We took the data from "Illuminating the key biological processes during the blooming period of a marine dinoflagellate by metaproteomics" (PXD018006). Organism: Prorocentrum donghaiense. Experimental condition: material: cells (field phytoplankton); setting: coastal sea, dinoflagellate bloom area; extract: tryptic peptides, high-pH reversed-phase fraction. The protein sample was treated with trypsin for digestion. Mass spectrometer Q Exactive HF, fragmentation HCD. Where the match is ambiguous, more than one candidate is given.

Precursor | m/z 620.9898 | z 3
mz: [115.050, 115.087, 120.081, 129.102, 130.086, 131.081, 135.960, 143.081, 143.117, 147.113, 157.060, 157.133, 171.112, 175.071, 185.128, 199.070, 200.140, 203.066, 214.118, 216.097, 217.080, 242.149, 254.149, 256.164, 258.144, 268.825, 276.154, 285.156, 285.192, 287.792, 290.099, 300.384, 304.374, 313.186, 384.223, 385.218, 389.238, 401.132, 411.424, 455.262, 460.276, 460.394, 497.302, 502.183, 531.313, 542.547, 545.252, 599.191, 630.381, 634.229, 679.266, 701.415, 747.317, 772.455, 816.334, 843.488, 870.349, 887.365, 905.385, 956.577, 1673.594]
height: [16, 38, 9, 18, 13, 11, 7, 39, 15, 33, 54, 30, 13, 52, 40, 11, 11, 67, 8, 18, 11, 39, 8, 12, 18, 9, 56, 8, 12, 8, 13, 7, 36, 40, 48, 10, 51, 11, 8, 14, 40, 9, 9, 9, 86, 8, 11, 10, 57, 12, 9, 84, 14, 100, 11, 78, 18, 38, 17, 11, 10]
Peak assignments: no ion series assigned
Putative peptide: unknown